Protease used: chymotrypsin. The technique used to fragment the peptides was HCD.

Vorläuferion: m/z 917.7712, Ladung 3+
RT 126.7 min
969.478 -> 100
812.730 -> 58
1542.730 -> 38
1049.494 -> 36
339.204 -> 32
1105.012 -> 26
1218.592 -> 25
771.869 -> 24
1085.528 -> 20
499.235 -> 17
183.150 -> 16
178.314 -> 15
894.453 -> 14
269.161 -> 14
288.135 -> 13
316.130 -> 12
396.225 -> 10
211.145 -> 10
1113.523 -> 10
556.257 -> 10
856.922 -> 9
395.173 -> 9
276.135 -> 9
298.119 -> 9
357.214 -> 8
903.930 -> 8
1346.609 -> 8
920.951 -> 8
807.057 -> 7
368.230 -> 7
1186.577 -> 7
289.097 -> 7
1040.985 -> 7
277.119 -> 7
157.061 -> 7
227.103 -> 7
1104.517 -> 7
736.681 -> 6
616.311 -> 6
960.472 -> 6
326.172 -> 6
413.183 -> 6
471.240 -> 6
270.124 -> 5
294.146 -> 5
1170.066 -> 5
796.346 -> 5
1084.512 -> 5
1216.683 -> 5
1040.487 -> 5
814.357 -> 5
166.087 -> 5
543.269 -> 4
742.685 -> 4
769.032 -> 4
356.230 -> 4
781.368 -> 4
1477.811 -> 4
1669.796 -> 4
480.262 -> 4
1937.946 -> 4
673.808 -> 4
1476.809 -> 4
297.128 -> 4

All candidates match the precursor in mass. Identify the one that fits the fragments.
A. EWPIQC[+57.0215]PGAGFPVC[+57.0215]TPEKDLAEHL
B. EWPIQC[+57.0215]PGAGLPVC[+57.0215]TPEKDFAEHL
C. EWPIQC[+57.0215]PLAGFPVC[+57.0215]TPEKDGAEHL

Chosen: B (EWPIQC[+57.0215]PGAGLPVC[+57.0215]TPEKDFAEHL). How many b and y ions does each candidate match? 12 for A, 20 for B and 11 for C.

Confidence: firm
Ions assigned: {"PI-CO internal": 183.150, "PI internal": 211.145, "PE internal": 227.103, "y2+": 269.161, "a2+": 288.135, "QC[+57.0215] internal": 289.097, "b2-H2O+": 298.119, "b2+": 316.130, "PIQ internal": 339.204, "b3-H2O+": 395.173, "PGAGL internal": 396.225, "b3+": 413.183, "PIQC[+57.0215] internal": 499.235, "y9++": 543.269, "y5+": 616.311, "y11++": 673.808, "y13++": 771.869, "b6-H2O+": 796.346, "y22+++": 812.730, "b6+": 814.357, "y15++": 856.922, "y17++": 920.951, "y18-H2O++": 960.472, "y18++": 969.478, "y19-H2O++": 1040.487, "y19-NH3++": 1040.985, "y19++": 1049.494, "y9+": 1085.528, "y20-H2O++": 1104.517, "y20-NH3++": 1105.012, "y20++": 1113.523, "y21++": 1170.066, "y10+": 1186.577, "y22++": 1218.592, "y11+": 1346.609, "y13+": 1542.730, "y18+": 1937.946}